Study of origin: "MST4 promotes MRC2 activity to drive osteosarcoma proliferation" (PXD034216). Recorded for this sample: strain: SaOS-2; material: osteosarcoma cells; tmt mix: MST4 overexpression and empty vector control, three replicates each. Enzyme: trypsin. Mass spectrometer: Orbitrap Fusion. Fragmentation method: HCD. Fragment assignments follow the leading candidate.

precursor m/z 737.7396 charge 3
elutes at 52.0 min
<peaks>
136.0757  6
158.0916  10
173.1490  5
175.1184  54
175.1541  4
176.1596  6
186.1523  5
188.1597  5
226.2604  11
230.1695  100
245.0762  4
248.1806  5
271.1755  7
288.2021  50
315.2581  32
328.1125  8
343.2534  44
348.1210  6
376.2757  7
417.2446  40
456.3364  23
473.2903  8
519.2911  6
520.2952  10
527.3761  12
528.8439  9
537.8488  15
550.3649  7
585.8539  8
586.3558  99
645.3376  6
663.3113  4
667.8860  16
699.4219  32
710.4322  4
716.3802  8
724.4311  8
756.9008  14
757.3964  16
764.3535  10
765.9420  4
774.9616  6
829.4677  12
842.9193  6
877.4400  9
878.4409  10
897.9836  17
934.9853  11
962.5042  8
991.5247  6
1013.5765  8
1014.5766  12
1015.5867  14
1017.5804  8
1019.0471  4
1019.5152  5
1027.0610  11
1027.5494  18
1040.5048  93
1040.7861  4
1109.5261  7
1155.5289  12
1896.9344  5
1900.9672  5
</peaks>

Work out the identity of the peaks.
175.12 y(1) +R, 288.20 y(2) +L, 417.24 y(3) +E, 663.31 y(5) +MD, 764.35 y(6) +T, 877.44 y(7) +I, 1040.50 y(8) +Y, 1155.53 y(9) +N[+0.9840], 756.90 y(10)++ +K[+229.1629], 842.92 y(12)++ +GD, 878.44 y(13)++ +A, 934.99 y(14)++ +L, 343.25 b(1) +[+229.1629]-I, 456.34 b(2) +L, 527.38 b(3) +A, 699.42 b(5) +GD, 528.84 b(6)++ +K[+229.1629], 586.36 b(7)++ +N[+0.9840], 667.89 b(8)++ +Y, 724.43 b(9)++ +I, 774.96 b(10)++ +T, 897.98 b(12)++ +MD, 962.50 b(13)++ +E, 1019.05 b(14)++ +L, 158.09 y(1)-NH3, 271.18 y(2)-NH3, 765.94 b(10)-H2O++, 315.26 a(1), 245.08 int(DE), 348.12 int(TMD), 473.29 int(DK[+229.1629]), 645.34 int(GDK[+229.1629]N[+0.9840]), 136.08 imm. Y, 230.17 whole tag, 757.40 y(10)++ isotope

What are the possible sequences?
[+229.1629]-ILAGDK[+229.1629]N[+0.9840]YITMDELR
Certainty: 99%

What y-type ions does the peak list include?
y1, y2, y3, y5, y6, y7, y8, y9, y10, y12, y13 and y14.

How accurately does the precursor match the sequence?
Referenced to the computed m/z of 737.7414, the error is -2.4 ppm.